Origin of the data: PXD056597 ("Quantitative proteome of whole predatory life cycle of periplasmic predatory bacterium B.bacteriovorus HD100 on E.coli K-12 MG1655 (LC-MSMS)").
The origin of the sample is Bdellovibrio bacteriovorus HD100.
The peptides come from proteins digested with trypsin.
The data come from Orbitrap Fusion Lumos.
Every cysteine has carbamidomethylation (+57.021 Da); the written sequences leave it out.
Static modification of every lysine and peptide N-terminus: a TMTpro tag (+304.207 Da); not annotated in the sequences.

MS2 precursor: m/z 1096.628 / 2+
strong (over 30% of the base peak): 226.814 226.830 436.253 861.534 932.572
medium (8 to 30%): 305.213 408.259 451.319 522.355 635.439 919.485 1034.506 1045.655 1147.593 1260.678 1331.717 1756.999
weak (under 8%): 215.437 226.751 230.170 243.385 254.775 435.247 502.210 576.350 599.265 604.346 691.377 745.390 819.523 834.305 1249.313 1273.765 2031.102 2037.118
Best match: MPASLDDLLAPELAK (very high)
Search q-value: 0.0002
Observed mass: 2191.241 Da
Explained peaks: 451.319 (y1+), 522.355 (y2+), 635.439 (y3+), 861.534 (y5+), 932.572 (y6+), 1045.655 (y7+), 1273.765 (y9+), 1756.999 (y14+), 436.253 (b1+), 604.346 (b3+), 691.377 (b4+), 919.485 (b6+), 1034.506 (b7+), 1147.593 (b8+), 1260.678 (b9+), 1331.717 (b10+), 408.259 (a1+), 576.350 (a3+), 599.265 (int. PASLDD), 305.213 (cleaved tag)